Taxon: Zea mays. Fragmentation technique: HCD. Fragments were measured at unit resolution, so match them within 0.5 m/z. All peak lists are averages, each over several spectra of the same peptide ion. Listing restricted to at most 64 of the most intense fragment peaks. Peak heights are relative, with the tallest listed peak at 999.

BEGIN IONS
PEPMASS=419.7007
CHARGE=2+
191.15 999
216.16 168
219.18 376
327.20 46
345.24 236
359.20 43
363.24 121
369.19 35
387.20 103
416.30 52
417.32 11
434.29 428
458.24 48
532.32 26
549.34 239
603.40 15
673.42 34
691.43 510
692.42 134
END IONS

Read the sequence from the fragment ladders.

The 2+ precursor ion, m/z 419.7007, has neutral mass 837.387 Da.

For the y series, read from the C-terminus and start from water plus a proton (19.018):
y(n) 363.24: +344.22 = unidentified residues
y(n) 434.29: +71.05 = A
y(n) 549.34: +115.05 = D
y(n) 691.43: +142.09 = a gap consistent with A + A
MH+ - last y ion: 146.96 = F

Partial sequence: F[142.09 Da]DA[344.22 Da].

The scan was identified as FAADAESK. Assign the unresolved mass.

AA weighs 142.074, for the gap of 142.09.
ESK weighs 344.170, for the gap of 344.22.
Peptide mass: 837.387 Da (calculated).

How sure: firm, 99%
Peaks accounted for: 191.15: a2; 216.16: y2-18; 219.18: b2; 345.24: y3-18; 363.24: y3; 387.20: b4-18; 416.30: y4-18; 434.29: y4; 458.24: b5-18; 532.32: y5-17; 549.34: y5; 603.40: y6-17; 673.42: y7-18; 691.43: y7